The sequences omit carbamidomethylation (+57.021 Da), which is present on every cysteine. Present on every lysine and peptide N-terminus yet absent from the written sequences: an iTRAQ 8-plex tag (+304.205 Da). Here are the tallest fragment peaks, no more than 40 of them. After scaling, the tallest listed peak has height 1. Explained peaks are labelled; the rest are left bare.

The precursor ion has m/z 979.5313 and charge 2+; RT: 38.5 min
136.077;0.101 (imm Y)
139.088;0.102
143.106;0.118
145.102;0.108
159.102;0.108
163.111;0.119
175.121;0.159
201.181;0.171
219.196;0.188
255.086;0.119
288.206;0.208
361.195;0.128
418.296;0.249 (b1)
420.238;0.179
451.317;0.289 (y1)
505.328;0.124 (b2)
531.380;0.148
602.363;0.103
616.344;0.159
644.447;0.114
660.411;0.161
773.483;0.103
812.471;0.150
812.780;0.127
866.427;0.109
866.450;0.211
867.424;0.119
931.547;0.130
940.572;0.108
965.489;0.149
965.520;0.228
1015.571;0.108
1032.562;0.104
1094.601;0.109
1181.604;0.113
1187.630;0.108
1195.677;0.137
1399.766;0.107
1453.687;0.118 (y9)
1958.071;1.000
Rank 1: ISYEEFATMMK - 90%
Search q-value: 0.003

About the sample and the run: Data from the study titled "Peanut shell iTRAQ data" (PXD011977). This one is from Arachis hypogaea. The sample: run type: fraction series; material: shell; extract: high-pH reversed-phase peptide fraction; itraq channels: mixed treatment conditions. Cleavage enzyme: trypsin. Tandem mass spectra were obtained on TripleTOF 5600.